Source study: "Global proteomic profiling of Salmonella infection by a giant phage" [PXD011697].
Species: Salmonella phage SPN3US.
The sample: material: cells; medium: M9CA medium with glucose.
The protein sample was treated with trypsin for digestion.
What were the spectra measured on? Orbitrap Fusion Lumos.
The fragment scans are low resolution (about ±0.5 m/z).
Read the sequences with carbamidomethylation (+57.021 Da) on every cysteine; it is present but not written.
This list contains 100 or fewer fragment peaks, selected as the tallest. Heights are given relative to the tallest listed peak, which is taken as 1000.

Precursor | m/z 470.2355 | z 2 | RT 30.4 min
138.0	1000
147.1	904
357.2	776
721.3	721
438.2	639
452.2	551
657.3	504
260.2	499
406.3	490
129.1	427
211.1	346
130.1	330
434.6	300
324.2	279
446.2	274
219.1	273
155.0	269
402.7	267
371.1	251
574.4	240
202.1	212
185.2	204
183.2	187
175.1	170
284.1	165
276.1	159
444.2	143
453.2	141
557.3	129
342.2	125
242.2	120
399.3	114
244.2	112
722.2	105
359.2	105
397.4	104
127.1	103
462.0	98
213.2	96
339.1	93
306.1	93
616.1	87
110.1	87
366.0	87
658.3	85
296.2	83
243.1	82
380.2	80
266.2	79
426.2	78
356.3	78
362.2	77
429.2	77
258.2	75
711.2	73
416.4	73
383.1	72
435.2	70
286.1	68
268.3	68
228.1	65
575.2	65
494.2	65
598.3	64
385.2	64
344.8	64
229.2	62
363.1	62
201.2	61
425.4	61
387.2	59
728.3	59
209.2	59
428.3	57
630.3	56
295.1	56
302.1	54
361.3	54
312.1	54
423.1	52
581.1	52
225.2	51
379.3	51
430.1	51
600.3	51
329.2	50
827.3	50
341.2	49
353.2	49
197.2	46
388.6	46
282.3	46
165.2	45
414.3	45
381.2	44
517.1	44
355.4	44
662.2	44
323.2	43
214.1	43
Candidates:
1. AM[Oxidation]M[Oxidation]QSVLK (prob. 99%)
PTMs: oxidation on M2 and oxidation on M3; Mass error: -0.1 ppm; Share of listed intensity explained: 30%; Cleavages seen: 7 of 7; Protein match: Uncharacterized protein (SPN3US_0038, G5DED1); Order taken from the database: none
Ion assignments: 147.1 is y1 | 260.2 is y2 | 359.2 is y3 | 446.2 is y4 | 574.4 is y5 | 721.3 is y6 | 434.6 is y7++ | 219.1 is b2 | 366.0 is b3 | 494.2 is b4 | 581.1 is b5 | 129.1 is y1-H2O | 242.2 is y2-H2O | 342.2 is y3-NH3 | 428.3 is y4-H2O | 429.2 is y4-NH3 | 557.3 is y5-NH3 | 662.2 is b6-H2O | 575.2 is y5 isotope | 722.2 is y6 isotope